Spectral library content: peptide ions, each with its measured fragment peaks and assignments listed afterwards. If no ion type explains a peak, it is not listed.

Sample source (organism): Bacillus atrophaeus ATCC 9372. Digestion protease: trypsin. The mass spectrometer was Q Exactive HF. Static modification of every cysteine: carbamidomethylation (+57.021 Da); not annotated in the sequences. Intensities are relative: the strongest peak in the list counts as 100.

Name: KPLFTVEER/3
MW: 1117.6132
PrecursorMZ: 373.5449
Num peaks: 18
84.0450 17 Imm-E-H2O
84.0812 55 Imm-K-NH3
86.0969 100 Imm-L/I
102.0551 14 Imm-E
120.0804 33 Imm-F
175.1190 54 y1
208.0996 10 y3-H2O(2+)
226.1532 8 b2
286.1487 8 y2-H2O
304.1606 40 y2
321.2263 12 b3-H2O
339.2379 18 b3
415.1920 19 y3-H2O
433.2044 97 y3
486.3049 21 b4
532.2719 29 y4
569.3433 24 b5-H2O
587.3533 29 b5
How sure: almost certain, 99%

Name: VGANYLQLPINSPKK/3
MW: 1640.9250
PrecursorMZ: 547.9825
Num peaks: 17
129.1022 74 a2
130.0857 24 y1-NH3
136.0753 32 Imm-Y
147.1129 30 y1
157.0970 10 b2
243.1080 11 internal-GAN
372.2594 15 y3
392.2397 15 y7(2+)
505.2383 17 b5
556.3065 11 y5-NH3
573.3259 15 y5
601.2984 11 b6-NH3
686.4113 14 y6
729.3579 12 b7-NH3
746.3765 13 b7
783.4730 100 y7
896.5464 19 y8
How sure: almost certain, 99%